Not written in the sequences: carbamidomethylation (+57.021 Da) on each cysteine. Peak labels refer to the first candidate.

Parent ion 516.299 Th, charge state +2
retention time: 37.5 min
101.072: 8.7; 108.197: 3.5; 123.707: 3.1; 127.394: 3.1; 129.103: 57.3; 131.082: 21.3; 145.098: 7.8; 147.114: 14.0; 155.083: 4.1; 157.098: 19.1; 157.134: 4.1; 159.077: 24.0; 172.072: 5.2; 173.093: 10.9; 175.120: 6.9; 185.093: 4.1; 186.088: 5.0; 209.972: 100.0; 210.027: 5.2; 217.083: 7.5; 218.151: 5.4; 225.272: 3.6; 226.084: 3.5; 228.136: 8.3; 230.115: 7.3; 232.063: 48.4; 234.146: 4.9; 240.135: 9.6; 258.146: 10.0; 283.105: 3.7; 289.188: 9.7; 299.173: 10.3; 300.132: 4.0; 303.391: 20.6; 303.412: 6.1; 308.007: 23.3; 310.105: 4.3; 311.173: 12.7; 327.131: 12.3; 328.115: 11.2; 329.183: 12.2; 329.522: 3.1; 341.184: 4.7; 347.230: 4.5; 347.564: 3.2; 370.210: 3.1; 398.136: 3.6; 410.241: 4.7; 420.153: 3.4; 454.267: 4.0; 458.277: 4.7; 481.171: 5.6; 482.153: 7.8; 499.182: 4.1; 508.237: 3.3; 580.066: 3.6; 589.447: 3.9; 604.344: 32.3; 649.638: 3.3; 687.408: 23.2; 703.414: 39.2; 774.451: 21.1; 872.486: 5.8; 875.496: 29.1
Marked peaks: 129.103 -> a2, 147.114 -> y1, 157.098 -> b2, 240.135 -> b3-H2O, 258.146 -> b3, 311.173 -> b4-H2O, 329.183 -> b4, 410.241 -> b5-H2O, 604.344 -> y6, 703.414 -> y7, 774.451 -> y8, 875.496 -> y9
Likeliest peptide: GVTAVSNAGKK
Certainty: very strong, 99%
Molecular formula: C43H78N14O15
Matched intensity: 34%
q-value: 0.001
Protein's organism: Drosophila melanogaster
Observed mass: 1030.583 Da

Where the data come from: Sample species: Drosophila melanogaster. Digested with trypsin. Fragmentation | HCD.